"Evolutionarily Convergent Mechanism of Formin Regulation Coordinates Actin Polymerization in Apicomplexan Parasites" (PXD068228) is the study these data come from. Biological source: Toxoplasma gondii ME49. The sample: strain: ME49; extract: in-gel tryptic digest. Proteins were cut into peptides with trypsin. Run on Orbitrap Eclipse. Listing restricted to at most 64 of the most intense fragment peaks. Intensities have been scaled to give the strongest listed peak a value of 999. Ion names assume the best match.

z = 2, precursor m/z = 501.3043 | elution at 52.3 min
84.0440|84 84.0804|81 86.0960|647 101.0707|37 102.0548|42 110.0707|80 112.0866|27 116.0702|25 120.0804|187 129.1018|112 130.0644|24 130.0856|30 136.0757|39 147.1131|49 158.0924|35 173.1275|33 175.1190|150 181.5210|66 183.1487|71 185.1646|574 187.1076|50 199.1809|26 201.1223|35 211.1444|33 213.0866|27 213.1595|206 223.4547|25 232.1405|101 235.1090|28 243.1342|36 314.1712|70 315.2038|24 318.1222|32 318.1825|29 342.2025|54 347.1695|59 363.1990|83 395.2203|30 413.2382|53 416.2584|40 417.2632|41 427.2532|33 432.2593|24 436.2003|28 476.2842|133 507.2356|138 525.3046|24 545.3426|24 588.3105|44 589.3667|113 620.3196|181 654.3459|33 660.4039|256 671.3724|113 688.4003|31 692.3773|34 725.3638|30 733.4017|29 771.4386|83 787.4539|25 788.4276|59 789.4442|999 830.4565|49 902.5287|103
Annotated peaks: 175.1190 = y1, 363.1990 = y3, 476.2842 = y4, 589.3667 = y5, 660.4039 = y6, 789.4442 = y7, 902.5287 = y8, 213.1595 = b2, 342.2025 = b3, 413.2382 = b4, 158.0924 = y1-NH3, 771.4386 = y7-H2O, 185.1646 = a2, 173.1275 = int(IS-CO), 201.1223 = int(IS), 243.1342 = int(IE), 314.1712 = int(IEA), 427.2532 = int(IEAL), 84.0440 = E-H2O immonium, 86.0960 = L/I immonium, 102.0548 = E immonium, 112.0866 = R-NH3 immonium
Peptide candidates:
- VIEALISTR	very high, 99%
Modified residues: none
Formula: C44H80N12O14
Calculated mass: 1000.5917 Da
Precursor mass error: +2.3 ppm
Bond coverage: 7 of 8
Source protein: Tetratricopeptide repeat-containing protein (TGME49_287480, S8GH21)
Position in protein: 1089-1097
Species: Toxoplasma gondii
Measured neutral mass: 1000.594 Da
Order taken from the database: S7-T8